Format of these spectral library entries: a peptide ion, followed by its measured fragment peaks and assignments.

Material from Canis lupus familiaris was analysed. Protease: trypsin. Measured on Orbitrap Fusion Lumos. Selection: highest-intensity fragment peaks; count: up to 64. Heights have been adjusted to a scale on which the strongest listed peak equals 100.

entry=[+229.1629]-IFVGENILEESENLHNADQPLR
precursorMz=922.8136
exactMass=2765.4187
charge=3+
|m/z|RelativeIntensity %|ion|
|-----|-----|-----|
|110.071|10|imm(H)|
|111.421|5||
|112.557|4||
|113.399|4||
|136.389|4||
|138.249|4||
|153.036|4||
|155.655|5||
|160.614|4||
|172.740|4||
|174.877|5||
|175.118|8|y1|
|197.798|5||
|230.170|15|whole tag|
|239.225|6||
|241.080|5||
|252.108|6|HN internal|
|279.000|6||
|301.114|9|GEN internal|
|312.277|6||
|315.259|9|a1|
|343.254|13|b1|
|347.557|7||
|368.229|7|y3-NH3|
|381.607|6||
|385.256|16|y3|
|401.884|5||
|475.745|13|y8 2+|
|490.322|14|b2|
|495.304|11|y4-H2O|
|513.315|35|y4|
|532.284|6|y9 2+|
|589.391|29|b3|
|646.412|16|b4|
|662.970|7||
|699.377|11|y6|
|775.456|33|b5|
|813.422|21|y7|
|861.504|14|a6|
|889.497|100|b6|
|950.479|22|y8|
|957.136|7||
|974.590|10|a7|
|1002.581|44|b7|
|1063.571|9|y9|
|1115.666|21|b8|
|1177.609|12|y10|
|1393.684|10|y12|
|1425.690|7||
|1500.118|8||
|1522.715|9|y13|
|1651.747|6||
//
Conf.: confident, 99%

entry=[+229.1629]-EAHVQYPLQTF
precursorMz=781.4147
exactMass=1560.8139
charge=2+
|m/z|RelativeIntensity %|ion|
|-----|-----|-----|
|100.074|2||
|101.071|9|imm(Q)|
|102.832|2||
|110.071|7|imm(H)|
|113.068|5||
|116.173|2||
|120.081|5|imm(F)|
|136.076|5|imm(Y)|
|145.312|3||
|159.514|4||
|166.086|11|y1|
|174.514|4||
|183.149|25|PL-CO internal|
|184.108|6||
|205.966|4||
|211.144|13|PL internal|
|212.102|9|QT-H2O internal|
|228.135|4|VQ internal|
|230.113|6|QT internal|
|230.170|24|whole tag|
|261.124|7|YP internal|
|267.132|7|y2|
|270.160|12||
|298.518|4||
|319.693|4||
|331.219|7|a1|
|339.203|20|PLQ internal|
|359.213|25|b1|
|360.157|5||
|376.276|11||
|377.182|10|y3-H2O|
|387.176|4||
|412.071|4||
|422.242|4||
|424.870|4||
|430.250|27|b2|
|444.300|5||
|457.246|7||
|489.360|6||
|539.315|21|a3|
|543.335|14||
|567.309|100|b3|
|575.286|5||
|638.385|6|a4|
|666.378|54|b4|
|674.375|8||
|683.404|20||
|766.440|12|a5|
|794.436|92|b5|
|887.502|6||
|929.504|16|a6|
|940.482|8||
|957.497|30|b6|
|1307.982|5||
|1404.735|5||
|1549.056|5||
//
Conf.: confident, 99%